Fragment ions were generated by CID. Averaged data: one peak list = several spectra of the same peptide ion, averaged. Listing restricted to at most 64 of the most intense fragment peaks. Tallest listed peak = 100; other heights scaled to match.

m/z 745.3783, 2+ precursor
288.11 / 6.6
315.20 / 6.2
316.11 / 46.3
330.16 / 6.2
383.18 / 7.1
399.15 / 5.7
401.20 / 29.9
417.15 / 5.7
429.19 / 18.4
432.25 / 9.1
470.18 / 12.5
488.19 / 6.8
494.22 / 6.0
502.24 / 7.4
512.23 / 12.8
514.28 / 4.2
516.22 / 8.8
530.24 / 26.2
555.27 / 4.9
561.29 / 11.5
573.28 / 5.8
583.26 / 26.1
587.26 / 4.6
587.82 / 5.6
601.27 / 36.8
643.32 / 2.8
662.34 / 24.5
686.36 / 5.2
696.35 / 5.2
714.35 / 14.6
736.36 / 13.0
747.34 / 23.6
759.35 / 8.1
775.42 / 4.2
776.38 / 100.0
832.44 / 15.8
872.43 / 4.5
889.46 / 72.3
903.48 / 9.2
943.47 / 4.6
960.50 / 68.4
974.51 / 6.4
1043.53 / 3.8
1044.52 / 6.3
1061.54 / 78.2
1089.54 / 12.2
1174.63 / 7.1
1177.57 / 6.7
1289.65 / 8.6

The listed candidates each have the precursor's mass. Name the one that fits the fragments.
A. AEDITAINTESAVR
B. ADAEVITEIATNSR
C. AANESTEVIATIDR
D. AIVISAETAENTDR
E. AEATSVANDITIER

(A)

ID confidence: 99%
Annotation: 432.25 = y4 | 561.29 = y5 | 662.34 = y6 | 776.38 = y7 | 889.46 = y8 | 960.50 = y9 | 1061.54 = y10 | 1174.63 = y11 | 587.82 = y11^2 | 1289.65 = y12 | 316.11 = b3 | 429.19 = b4 | 530.24 = b5 | 601.27 = b6 | 714.35 = b7 | 759.35 = y7-17 | 872.43 = y8-17 | 943.47 = y9-17 | 1043.53 = y10-18 | 1044.52 = y10-17 | 512.23 = b5-18 | 583.26 = b6-18 | 696.35 = b7-18 | 288.11 = a3 | 401.20 = a4 | 502.24 = a5 | 573.28 = a6 | 686.36 = a7 | 736.36 = parent-18^2 | 330.16 = internal-DIT